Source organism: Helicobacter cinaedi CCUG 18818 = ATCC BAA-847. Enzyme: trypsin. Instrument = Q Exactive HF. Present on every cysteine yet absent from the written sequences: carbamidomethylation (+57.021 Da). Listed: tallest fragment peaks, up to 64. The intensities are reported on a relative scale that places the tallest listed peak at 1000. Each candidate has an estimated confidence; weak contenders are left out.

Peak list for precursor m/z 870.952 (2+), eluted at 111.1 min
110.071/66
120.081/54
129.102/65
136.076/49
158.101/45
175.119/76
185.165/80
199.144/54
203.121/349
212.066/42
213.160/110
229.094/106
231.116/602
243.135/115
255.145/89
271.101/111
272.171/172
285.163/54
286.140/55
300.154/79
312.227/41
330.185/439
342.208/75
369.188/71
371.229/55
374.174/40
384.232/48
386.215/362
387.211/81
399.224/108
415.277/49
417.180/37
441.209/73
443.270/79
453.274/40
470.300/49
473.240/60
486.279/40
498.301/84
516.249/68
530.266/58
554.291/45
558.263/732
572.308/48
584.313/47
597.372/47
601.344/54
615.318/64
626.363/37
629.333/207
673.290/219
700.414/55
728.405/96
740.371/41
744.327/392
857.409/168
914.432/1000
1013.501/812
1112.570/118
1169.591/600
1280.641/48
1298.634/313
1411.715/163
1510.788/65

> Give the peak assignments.
ion	m/z
y1	175.119
y2	272.171
y3	386.215
y5	558.263
y6	673.290
y7	744.327
y8	857.409
y9	914.432
y10	1013.501
y11	1112.570
y12	1169.591
y13	1298.634
y14	1411.715
y15	1510.788
b2	231.116
b3	330.185
b4	443.270
b5	572.308
b6	629.333
b7	728.405
y2-NH3	255.145
y3-NH3	369.188
a2	203.121
internal-VL-CO	185.165
internal-VV	199.144
internal-VL	213.160
internal-LE	243.135
internal-EGV	286.140
internal-LEG	300.154
internal-VVL	312.227
internal-VLEG	399.224

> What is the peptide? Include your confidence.
MVVLEGVVGIAN[+0.9840]GDNPR
ID confidence: 99%

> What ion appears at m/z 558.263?
m/z 558.263 = y5; the last 5 residues (GDNPR), charge 1+.

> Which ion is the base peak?
m/z 914.432: y9, the last 9 residues (GIANGDNPR), charge 1+.

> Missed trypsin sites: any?
Zero.

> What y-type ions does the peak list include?
y1, y2, y3, y5, y6, y7, y8, y9, y10, y11, y12, y13, y14 and y15.